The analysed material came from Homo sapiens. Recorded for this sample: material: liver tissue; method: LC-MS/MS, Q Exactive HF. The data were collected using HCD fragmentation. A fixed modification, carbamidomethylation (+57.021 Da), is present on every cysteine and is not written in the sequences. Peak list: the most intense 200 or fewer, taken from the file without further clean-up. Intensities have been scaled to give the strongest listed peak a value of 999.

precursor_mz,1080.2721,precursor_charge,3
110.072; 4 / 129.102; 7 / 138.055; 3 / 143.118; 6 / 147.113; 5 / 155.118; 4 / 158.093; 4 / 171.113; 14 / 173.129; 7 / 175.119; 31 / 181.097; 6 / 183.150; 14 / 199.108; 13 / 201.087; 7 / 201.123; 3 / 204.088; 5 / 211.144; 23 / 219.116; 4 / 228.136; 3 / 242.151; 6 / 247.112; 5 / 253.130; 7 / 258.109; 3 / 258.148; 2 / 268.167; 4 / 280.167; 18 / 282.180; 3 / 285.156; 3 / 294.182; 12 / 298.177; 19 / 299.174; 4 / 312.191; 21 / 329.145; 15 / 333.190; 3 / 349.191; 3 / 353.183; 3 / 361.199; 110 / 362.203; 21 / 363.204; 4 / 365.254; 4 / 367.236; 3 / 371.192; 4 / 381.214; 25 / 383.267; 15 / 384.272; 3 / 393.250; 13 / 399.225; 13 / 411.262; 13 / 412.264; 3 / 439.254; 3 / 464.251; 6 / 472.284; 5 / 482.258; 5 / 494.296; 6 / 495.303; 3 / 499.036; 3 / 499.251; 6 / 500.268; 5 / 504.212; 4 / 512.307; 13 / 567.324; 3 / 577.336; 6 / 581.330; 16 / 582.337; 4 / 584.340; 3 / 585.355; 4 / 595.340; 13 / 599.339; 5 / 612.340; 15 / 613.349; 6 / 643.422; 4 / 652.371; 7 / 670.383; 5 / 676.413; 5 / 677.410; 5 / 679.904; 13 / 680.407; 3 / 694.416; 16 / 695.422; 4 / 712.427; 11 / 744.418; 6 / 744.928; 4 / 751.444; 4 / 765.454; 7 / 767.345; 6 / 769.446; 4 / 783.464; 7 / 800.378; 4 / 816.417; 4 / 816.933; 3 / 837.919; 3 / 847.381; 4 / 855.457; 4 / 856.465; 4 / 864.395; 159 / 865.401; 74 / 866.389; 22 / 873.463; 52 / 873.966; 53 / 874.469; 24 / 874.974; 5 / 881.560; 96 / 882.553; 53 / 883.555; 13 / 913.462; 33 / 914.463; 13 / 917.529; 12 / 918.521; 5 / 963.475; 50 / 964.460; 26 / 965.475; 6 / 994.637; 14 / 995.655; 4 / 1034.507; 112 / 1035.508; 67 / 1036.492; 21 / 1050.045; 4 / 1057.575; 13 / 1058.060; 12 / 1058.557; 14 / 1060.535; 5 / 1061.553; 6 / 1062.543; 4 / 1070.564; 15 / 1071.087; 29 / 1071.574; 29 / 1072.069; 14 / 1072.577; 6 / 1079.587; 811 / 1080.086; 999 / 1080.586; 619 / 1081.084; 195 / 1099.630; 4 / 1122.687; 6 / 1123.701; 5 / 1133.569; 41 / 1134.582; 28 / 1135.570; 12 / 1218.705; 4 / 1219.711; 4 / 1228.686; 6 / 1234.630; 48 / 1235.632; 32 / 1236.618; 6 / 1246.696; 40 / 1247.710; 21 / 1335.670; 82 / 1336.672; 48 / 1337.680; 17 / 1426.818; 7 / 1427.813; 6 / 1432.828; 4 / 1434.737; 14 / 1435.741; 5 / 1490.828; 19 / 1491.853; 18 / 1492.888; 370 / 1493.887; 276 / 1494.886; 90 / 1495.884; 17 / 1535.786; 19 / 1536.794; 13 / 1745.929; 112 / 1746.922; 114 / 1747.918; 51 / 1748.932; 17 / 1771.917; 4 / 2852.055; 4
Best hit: [Acetyl]-LGLQLFVKDPALRLPTVTTVAVPAGYDWR
Confidence in the match: good
PTMs: acetylation on the N-terminus
Formula: C152H240N38O40
Error: +0.9 ppm
Intensity explained: 26%
Bonds covered: 14 of 28
Source protein: Alanine--glyoxylate aminotransferase (AGXT, P21549)
Protein positions: 305-333
Observed mass: 3237.794 Da
Order not fixed by the main ion series: L1-P10, A11-R13, A24-D27
Matched peaks:
y1-NH3	158.093
y1	175.119
internal-AVP	268.167
internal-PTV-H2O	280.167
internal-PAL	282.180
internal-LPT-H2O	294.182
internal-PTV	298.177
internal-GLQ	299.174
internal-LPT	312.191
y2	361.199
y2 M+1	362.203
y2 M+2	363.204
internal-VAVP	367.236
internal-PTVT	399.225
internal-LPTV	411.262
internal-LPTV M+1	412.264
internal-PTVTT	500.268
internal-PAGYD	504.212
b10^2+	577.336
internal-PTVTTV	599.339
y6	767.345
y15^2+	816.933
y7-NH3	847.381
y7	864.395
y7 M+1	865.401
y16^2+	873.463
y16^2+ M+1	873.966
y16^2+ M+2	874.469
y16^2+ M+3	874.974
y8	963.475
y9	1034.507
y9 M+1	1035.508
y10	1133.569
y10 M+1	1134.582
y11	1234.630
y11 M+1	1235.632
y12	1335.670
y12 M+1	1336.672
y12 M+2	1337.680
y13	1434.737
y13 M+1	1435.741
y14	1535.786
y14 M+1	1536.794
y16	1745.929
y16 M+1	1746.922
y16 M+2	1747.918
y16 M+3	1748.932